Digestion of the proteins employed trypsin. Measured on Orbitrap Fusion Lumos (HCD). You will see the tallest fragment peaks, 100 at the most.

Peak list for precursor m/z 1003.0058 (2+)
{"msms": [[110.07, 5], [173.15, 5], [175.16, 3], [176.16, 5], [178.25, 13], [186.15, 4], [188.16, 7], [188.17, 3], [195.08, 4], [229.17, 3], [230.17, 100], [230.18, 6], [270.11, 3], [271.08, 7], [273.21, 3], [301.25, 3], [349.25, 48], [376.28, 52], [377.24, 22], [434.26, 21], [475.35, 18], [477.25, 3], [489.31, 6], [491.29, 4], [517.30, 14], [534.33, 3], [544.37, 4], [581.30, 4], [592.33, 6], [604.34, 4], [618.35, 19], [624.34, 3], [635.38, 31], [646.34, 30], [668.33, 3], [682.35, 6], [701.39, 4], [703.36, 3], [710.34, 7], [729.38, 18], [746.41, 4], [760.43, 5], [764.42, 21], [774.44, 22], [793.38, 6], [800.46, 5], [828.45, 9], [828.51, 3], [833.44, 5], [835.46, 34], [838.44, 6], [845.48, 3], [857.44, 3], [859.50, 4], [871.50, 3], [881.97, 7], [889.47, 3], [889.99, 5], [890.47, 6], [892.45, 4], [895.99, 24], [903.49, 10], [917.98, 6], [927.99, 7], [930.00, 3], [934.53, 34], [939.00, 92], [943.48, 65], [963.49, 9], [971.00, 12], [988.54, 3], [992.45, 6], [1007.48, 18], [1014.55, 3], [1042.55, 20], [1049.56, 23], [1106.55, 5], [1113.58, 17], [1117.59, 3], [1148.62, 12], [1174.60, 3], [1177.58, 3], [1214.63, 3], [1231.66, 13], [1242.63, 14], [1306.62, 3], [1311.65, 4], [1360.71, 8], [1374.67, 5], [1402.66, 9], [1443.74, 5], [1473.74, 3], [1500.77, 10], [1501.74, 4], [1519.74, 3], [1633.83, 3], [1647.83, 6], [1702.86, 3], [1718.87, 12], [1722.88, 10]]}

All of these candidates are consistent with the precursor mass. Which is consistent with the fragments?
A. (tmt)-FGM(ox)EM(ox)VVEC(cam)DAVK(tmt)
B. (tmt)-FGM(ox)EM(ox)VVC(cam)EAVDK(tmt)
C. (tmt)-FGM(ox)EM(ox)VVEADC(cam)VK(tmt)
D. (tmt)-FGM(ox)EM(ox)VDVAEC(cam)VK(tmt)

The answer is D. Totals of matched b and y ions: 8 for A, 7 for B, 9 for C and 12 for D.

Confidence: 99%
Assignments:
- cleaved tag, 230.17
- a1, 349.25
- y1, 376.28
- b1, 377.24
- b2, 434.26
- y2, 475.35
- b3-CH4SO, 517.30
- b3, 581.30
- y3-NH3, 618.35
- y3, 635.38
- b4-CH4SO, 646.34
- a4, 682.35
- b4, 710.34
- y4-H2O, 746.41
- y4, 764.42
- b5-CH4SO, 793.38
- y5, 835.46
- b6-CH4SO, 892.45
- y6, 934.53
- prec-CH4SO^2, 971.00
- b7-CH4SO, 1007.48
- y7, 1049.56
- b8-CH4SO, 1106.55
- y8, 1148.62
- b9-CH4SO, 1177.58
- y9-CH4SO, 1231.66
- b10-CH4SO, 1306.62
- y10-CH4SO, 1360.71